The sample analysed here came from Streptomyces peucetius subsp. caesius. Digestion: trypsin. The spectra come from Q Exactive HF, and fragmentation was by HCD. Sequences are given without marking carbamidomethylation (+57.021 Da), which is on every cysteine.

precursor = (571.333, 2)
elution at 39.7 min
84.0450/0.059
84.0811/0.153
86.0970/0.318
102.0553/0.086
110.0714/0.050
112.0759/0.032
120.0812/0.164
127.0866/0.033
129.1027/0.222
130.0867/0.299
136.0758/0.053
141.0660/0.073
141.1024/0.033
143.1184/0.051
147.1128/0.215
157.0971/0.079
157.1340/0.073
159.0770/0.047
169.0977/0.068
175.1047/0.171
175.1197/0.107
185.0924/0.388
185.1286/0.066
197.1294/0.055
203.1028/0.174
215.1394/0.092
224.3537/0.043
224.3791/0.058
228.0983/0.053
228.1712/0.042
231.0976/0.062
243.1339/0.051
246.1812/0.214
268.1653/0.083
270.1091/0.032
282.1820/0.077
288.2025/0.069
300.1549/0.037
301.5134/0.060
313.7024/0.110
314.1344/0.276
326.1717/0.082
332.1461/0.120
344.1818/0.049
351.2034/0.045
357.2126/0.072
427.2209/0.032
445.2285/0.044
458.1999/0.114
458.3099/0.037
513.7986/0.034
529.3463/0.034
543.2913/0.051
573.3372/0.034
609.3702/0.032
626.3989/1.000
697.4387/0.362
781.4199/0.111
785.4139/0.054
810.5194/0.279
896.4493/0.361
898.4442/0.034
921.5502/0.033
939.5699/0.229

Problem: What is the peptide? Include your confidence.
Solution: TTELAPALVAR, 0.99

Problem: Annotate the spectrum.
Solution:
84.0450  imm E-H2O
86.0970  imm L/I
102.0553  imm E
141.1024  internal-AP-CO
157.1340  internal-LA-CO
169.0977  internal-AP
175.1047  a2
175.1197  y1
185.0924  b2-H2O
185.1286  internal-LA
203.1028  b2
215.1394  internal-EL-CO
231.0976  internal-TE
243.1339  internal-EL
282.1820  internal-LAP
313.7024  y6++
314.1344  b3-H2O
326.1717  internal-TEL-H2O
332.1461  b3
344.1818  internal-TEL
427.2209  b4-H2O
445.2285  b4
458.3099  y4
529.3463  y5
609.3702  y6-NH3
626.3989  y6
697.4387  y7
810.5194  y8
921.5502  y9-H2O
939.5699  y9

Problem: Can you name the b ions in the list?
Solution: b2, b3 and b4.

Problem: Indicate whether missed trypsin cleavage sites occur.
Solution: No.

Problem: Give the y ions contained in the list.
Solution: y1, y4, y5, y6, y7, y8 and y9.